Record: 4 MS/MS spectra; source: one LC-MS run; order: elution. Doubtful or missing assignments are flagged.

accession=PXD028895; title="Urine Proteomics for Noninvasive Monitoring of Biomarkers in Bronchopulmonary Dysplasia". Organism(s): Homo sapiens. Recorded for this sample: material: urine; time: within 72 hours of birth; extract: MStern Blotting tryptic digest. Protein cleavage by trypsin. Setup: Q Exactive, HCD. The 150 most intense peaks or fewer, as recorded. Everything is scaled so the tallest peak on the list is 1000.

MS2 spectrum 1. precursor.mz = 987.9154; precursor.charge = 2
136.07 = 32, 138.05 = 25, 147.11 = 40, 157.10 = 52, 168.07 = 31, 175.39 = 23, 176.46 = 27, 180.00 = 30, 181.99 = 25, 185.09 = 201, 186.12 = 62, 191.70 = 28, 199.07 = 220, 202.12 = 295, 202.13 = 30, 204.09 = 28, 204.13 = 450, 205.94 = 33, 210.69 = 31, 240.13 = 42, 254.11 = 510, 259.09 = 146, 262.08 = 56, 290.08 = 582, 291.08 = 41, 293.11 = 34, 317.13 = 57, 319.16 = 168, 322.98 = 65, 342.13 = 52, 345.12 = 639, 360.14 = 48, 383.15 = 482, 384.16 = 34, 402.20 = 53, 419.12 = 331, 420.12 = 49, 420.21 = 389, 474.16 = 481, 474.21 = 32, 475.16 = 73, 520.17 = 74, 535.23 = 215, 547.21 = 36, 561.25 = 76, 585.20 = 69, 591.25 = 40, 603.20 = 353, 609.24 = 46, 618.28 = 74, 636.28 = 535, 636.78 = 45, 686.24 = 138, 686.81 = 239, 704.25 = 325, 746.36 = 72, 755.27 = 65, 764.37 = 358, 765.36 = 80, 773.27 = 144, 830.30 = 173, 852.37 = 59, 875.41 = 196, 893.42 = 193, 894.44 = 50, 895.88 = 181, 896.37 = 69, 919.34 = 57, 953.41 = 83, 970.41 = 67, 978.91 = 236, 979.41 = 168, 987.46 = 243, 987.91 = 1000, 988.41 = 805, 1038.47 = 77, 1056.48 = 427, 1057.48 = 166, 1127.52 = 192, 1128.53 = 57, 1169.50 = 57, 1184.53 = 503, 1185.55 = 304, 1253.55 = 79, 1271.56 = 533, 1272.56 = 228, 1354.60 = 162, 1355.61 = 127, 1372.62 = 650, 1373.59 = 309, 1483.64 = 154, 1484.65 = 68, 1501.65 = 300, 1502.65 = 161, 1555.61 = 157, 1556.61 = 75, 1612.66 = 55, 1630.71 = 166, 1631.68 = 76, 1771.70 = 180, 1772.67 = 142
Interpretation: [Formyl]-GVC[Carbamidomethyl]EETSGAYEKTDTDGK
Confidence in the match: 0.90
Competing matches: nothing close
Modifications: formylation on the N-terminus and carbamidomethylation on C3
Elemental formula: C79H123N21O36S
Calculated mass: 1973.8160 Da
Neutral mass: 1973.816 Da
Assignments:
136.07 → Y immonium
147.11 → y1
157.10 → a2
185.09 → b2
186.12 → y2-H2O
204.13 → y2
259.09 → internal-EE
262.08 → internal-C[Carbamidomethyl]E-CO
290.08 → internal-C[Carbamidomethyl]E
291.08 → internal-C[Carbamidomethyl]E M+1
293.11 → internal-YE
317.13 → a3
319.16 → y3
342.13 → internal-EET-H2O
345.12 → b3
360.14 → internal-EET
402.20 → y4-H2O
419.12 → internal-C[Carbamidomethyl]EE
420.12 → internal-C[Carbamidomethyl]EE M+1
420.21 → y4
474.16 → b4
475.16 → b4 M+1
520.17 → internal-C[Carbamidomethyl]EET
535.23 → y5
585.20 → b5-H2O
603.20 → b5
618.28 → y6-H2O
636.28 → y6
686.24 → b6-H2O
686.81 → y13 2+
704.25 → b6
746.36 → y7-H2O
764.37 → y7
773.27 → b7-H2O
830.30 → b8-H2O
875.41 → y8-H2O
893.42 → y8
895.88 → y16 2+
919.34 → b9
978.91 → prec-H2O 2+
979.41 → prec-H2O 2+ M+1
987.91 → prec 2+
988.41 → prec 2+ M+1
1038.47 → y9-H2O
1056.48 → y9
1057.48 → y9 M+1
1127.52 → y10
1184.53 → y11
1253.55 → y12-H2O
1271.56 → y12
1272.56 → y12 M+1
1354.60 → y13-H2O
1355.61 → y13-H2O M+1
1372.62 → y13
1483.64 → y14-H2O
1484.65 → y14-H2O M+1
1501.65 → y14
1502.65 → y14 M+1
1555.61 → b14
1556.61 → b14 M+1
1630.71 → y15
1771.70 → b16

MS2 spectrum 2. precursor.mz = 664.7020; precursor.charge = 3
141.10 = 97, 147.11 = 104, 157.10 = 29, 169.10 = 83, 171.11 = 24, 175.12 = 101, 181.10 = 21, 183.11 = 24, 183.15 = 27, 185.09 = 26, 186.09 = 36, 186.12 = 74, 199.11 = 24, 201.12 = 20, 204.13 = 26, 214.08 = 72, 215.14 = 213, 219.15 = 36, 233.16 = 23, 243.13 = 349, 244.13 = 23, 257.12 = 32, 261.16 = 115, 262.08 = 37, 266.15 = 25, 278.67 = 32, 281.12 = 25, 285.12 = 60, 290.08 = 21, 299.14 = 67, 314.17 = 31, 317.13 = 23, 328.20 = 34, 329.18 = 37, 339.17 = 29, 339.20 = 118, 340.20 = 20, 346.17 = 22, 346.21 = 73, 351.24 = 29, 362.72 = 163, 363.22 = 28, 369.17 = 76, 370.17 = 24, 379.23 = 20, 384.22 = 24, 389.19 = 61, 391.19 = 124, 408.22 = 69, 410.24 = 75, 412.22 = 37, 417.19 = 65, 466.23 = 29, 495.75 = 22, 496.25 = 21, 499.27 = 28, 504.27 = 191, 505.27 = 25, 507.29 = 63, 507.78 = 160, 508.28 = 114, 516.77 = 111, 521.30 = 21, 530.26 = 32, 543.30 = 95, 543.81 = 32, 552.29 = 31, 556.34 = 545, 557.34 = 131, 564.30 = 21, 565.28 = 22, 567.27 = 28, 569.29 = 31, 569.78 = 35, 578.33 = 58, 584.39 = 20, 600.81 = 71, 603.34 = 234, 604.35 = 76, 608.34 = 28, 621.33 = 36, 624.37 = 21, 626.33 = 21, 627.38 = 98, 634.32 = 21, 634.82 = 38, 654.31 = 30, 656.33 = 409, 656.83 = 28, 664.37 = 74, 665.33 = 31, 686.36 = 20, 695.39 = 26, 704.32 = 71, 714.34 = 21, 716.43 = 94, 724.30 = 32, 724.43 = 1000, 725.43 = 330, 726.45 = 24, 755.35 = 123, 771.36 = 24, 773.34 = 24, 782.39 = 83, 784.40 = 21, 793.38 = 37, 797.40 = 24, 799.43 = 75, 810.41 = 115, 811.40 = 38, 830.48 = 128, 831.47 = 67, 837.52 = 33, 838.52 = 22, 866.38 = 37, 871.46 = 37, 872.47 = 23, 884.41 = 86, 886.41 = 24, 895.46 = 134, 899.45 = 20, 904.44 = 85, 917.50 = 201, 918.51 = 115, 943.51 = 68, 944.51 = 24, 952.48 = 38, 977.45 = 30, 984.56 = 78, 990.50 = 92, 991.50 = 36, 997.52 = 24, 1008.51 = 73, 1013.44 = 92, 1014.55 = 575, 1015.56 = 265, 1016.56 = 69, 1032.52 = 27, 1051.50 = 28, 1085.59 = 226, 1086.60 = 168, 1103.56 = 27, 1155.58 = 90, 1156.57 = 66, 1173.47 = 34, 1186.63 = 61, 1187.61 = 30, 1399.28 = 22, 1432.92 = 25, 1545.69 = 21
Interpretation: [Formyl]-ANAGKPKDPTFIPAPIQAK
Confidence in the match: 0.85
Competing matches: nothing close
Modifications: formylation on the N-terminus
Elemental formula: C91H146N24O26
Calculated mass: 1991.0840 Da
Neutral mass: 1991.084 Da
Assignments:
147.11 → y1
186.09 → a2
201.12 → y2-NH3
214.08 → b2
257.12 → a3
266.15 → internal-PAP
278.67 → y5 2+
285.12 → b3
328.20 → y3-H2O
329.18 → y3-NH3
339.20 → internal-PIQ
340.20 → internal-PIQ M+1
346.17 → internal-PTF
346.21 → y3
362.72 → y7 2+
363.22 → y7 2+ M+1
379.23 → internal-IPAP
410.24 → internal-APIQ
495.75 → b10-H2O 2+
496.25 → b10-NH3 2+
507.29 → internal-PAPIQ
556.34 → y5
557.34 → y5 M+1
569.29 → b11-H2O 2+
569.78 → b11-NH3 2+
578.33 → internal-PAPIQA
627.38 → y6
695.39 → b7
724.43 → y7
725.43 → y7 M+1
793.38 → b8-NH3
810.41 → b8
811.40 → b8 M+1
837.52 → y8
838.52 → y8 M+1
990.50 → b10-H2O
991.50 → b10-H2O M+1
1008.51 → b10
1155.58 → b11

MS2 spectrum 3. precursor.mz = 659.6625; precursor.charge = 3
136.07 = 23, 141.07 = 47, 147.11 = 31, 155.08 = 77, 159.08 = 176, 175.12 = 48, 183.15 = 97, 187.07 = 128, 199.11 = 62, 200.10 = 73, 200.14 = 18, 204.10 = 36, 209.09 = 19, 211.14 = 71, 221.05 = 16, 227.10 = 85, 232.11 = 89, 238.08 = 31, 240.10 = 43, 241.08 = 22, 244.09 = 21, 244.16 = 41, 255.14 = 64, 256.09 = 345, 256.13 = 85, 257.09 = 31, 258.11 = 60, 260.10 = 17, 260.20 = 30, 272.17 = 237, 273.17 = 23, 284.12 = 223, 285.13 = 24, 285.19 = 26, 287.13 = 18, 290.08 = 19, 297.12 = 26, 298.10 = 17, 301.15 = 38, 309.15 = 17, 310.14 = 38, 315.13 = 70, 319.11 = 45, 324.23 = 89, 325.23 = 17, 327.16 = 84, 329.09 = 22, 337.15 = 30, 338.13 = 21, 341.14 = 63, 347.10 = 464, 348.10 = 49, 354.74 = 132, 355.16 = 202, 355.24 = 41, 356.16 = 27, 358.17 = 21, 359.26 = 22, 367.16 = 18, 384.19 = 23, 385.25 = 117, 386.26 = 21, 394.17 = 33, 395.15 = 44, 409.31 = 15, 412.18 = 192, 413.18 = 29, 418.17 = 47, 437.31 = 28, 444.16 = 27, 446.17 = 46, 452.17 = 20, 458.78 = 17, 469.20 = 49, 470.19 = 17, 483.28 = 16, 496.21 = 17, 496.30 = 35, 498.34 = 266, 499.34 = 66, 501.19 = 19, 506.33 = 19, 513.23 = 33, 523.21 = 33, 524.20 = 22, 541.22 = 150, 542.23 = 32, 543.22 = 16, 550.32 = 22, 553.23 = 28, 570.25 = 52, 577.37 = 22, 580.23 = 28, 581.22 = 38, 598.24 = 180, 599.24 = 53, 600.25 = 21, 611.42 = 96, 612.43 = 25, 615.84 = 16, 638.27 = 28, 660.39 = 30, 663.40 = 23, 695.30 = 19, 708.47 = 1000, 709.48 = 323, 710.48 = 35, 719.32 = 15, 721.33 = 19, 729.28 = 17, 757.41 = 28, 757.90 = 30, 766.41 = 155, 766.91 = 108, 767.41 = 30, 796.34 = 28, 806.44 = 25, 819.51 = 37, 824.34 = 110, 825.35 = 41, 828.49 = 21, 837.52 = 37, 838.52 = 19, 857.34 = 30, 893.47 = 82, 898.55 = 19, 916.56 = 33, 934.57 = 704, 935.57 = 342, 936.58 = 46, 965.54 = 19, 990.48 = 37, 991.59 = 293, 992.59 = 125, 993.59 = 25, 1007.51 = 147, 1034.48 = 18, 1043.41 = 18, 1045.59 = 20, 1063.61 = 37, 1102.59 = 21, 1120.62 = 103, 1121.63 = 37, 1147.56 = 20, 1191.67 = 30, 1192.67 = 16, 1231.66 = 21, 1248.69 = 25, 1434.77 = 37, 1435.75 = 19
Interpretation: GEC[Carbamidomethyl]VPGEQE[Carbamidomethyl]PEPILIPR
Confidence in the match: 0.70
Competing matches: nothing close
Neutral mass: 1975.966 Da
Assignments:
155.08 → internal-PG
159.08 → a2
175.12 → y1
183.15 → internal-PI-CO
187.07 → b2
199.11 → internal-PE-CO
209.09 → internal-PE-H2O
211.14 → internal-PI
227.10 → internal-PE
232.11 → internal-C[Carbamidomethyl]V-CO
240.10 → internal-EQ-H2O
255.14 → y2-NH3
256.13 → internal-E[Carbamidomethyl]P-CO
258.11 → internal-EQ
260.10 → internal-C[Carbamidomethyl]V
272.17 → y2
273.17 → y2 M+1
284.12 → internal-E[Carbamidomethyl]P
285.13 → internal-E[Carbamidomethyl]P M+1
287.13 → internal-QE[Carbamidomethyl]-CO
290.08 → internal-EC[Carbamidomethyl]
297.12 → internal-QE[Carbamidomethyl]-H2O
315.13 → internal-QE[Carbamidomethyl]
319.11 → a3
324.23 → internal-PIL
325.23 → internal-PIL M+1
329.09 → b3-H2O
347.10 → b3
348.10 → b3 M+1
354.74 → y6 2+
355.24 → y6 2+ M+1
385.25 → y3
386.26 → y3 M+1
394.17 → internal-QE[Carbamidomethyl]P-H2O
412.18 → internal-QE[Carbamidomethyl]P
413.18 → internal-QE[Carbamidomethyl]P M+1
418.17 → a4
437.31 → internal-PILI
446.17 → b4
458.78 → y8-H2O 2+
498.34 → y4
499.34 → y4 M+1
501.19 → internal-GEQE[Carbamidomethyl]
541.22 → internal-EQE[Carbamidomethyl]P
542.23 → internal-EQE[Carbamidomethyl]P M+1
543.22 → b5
550.32 → internal-PEPIL
598.24 → internal-PGEQE[Carbamidomethyl]
599.24 → internal-PGEQE[Carbamidomethyl] M+1
600.25 → internal-PGEQE[Carbamidomethyl] M+2
611.42 → y5
612.43 → y5 M+1
615.84 → y10-H2O 2+
663.40 → internal-PEPILI
695.30 → internal-PGEQE[Carbamidomethyl]P
708.47 → y6
709.48 → y6 M+1
710.48 → y6 M+2
729.28 → b7
757.41 → y13-H2O 2+
757.90 → y13-NH3 2+
766.41 → y13 2+
766.91 → y13 2+ M+1
767.41 → y13 2+ M+2
819.51 → y7-H2O
837.52 → y7
838.52 → y7 M+1
857.34 → b8
916.56 → y8-H2O
934.57 → y8
935.57 → y8 M+1
936.58 → y8 M+2
1043.41 → b9
1231.66 → y10-NH3
1248.69 → y10

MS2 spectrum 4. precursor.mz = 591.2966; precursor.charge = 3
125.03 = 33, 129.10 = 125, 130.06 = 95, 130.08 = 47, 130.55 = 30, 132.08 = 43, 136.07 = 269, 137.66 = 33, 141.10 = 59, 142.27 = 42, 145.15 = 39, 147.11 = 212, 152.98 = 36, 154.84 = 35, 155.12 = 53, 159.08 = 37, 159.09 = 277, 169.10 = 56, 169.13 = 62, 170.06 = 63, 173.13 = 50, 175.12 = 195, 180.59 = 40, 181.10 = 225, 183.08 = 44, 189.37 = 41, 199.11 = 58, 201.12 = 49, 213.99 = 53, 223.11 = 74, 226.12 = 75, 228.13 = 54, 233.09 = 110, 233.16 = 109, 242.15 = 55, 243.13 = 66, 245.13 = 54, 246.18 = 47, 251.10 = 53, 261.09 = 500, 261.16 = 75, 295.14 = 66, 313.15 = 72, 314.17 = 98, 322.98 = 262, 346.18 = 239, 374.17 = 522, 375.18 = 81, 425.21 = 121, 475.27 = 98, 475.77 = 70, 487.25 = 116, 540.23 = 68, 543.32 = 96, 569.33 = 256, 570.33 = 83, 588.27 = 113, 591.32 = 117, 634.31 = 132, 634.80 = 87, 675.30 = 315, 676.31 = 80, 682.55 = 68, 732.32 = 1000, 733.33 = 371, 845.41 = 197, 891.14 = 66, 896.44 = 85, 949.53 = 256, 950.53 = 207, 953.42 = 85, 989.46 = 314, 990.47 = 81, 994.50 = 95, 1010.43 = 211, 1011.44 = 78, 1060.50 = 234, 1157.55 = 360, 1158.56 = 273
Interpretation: [Formyl]-TMLLQPAGSLGSYSYR
Confidence in the match: 0.75
Competing matches: T[Formyl]MLLQPAGSLGSYSYR (0.15)
Neutral mass: 1770.868 Da
Assignments, taking the likeliest candidate:
136.07 → Y immonium
141.10 → internal-PA-CO
169.10 → internal-PA
173.13 → internal-SL-CO
175.12 → y1
201.12 → internal-SL
223.11 → internal-SY-CO
226.12 → internal-QP
233.09 → a2
242.15 → internal-LQ
251.10 → internal-SY
261.09 → b2
313.15 → internal-PAGS
346.18 → a3
374.17 → b3
375.18 → b3 M+1
425.21 → y3
487.25 → b4
588.27 → y4
675.30 → y5
676.31 → y5 M+1
732.32 → y6
733.33 → y6 M+1
845.41 → y7
989.46 → y9
990.47 → y9 M+1
1060.50 → y10
1157.55 → y11
1158.56 → y11 M+1